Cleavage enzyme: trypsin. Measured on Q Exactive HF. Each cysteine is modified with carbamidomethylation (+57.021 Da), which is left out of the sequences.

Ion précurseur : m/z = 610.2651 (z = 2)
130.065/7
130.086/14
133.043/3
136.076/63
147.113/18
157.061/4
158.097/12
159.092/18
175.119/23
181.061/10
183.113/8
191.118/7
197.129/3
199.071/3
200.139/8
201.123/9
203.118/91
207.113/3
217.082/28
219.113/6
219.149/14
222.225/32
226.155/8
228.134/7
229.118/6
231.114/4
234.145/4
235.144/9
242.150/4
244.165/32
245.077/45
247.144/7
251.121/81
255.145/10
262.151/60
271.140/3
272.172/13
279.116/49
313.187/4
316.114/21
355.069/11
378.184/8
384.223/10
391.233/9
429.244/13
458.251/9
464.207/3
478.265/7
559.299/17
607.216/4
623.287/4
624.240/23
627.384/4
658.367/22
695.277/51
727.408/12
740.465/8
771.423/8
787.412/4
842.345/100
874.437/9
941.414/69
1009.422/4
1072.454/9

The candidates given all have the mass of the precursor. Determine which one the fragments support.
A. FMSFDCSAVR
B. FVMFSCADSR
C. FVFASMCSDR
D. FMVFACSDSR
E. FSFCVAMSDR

(D)

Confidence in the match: 99%
Peak assignments:
y1 +R 175.12
y2 +S 262.15
y4 +SD 464.21
y5 +C 624.24
y6 +A 695.28
y7 +F 842.35
y8 +V 941.41
y9 +M 1072.45
b2 +FM 279.12
b3 +V 378.18
y5-NH3 607.22
a2 251.12
internal-FA-CO 191.12
internal-FA 219.11
internal-VF-CO 219.15
internal-MV 231.11
internal-VF 247.14
imm. C(cam) 133.04